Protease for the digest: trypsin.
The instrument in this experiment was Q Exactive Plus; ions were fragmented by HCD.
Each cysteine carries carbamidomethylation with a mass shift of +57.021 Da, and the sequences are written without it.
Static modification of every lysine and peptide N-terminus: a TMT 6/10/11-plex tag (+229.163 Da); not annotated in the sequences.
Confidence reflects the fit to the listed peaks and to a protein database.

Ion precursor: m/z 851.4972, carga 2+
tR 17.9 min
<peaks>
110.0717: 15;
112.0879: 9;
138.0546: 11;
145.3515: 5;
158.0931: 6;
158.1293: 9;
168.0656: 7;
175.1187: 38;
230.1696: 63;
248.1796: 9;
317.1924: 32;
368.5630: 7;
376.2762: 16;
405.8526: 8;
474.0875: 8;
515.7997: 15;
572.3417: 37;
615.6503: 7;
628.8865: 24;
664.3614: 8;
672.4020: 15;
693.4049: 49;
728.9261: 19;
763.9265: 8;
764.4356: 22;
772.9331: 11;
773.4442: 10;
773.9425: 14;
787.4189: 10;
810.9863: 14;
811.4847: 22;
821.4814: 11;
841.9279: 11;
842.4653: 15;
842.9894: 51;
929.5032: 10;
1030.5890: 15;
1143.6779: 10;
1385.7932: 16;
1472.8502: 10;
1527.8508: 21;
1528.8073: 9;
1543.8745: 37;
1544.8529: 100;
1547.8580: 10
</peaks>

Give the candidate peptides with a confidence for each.
GKEQELLEAAR
ID confidence: 0.98

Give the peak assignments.
ion	m/z
immonium R-NH3	112.0879
y1-NH3	158.0931
y1	175.1187
whole tag	230.1696
y3	317.1924
b5++	515.7997
b6++	572.3417
b7++	628.8865
y6	672.4020
b8++	693.4049
b9++	728.9261
b10++	764.4356
p-NH3++	842.9894
y8	929.5032
b5	1030.5890
b6	1143.6779
b8	1385.7932

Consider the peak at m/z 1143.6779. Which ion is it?
The annotation at m/z 1143.6779 is b6, which stands for the first 6 residues (GKEQEL), charge 1+.

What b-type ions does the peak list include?
b5, b6, b7, b8, b9 and b10.

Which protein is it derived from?
Ankyrin repeat and sterile alpha motif domain containing 1A (ANKS1A, A0A8V1A543), residues 2 to 12.

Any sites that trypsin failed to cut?
Count: 1. Location: after K2.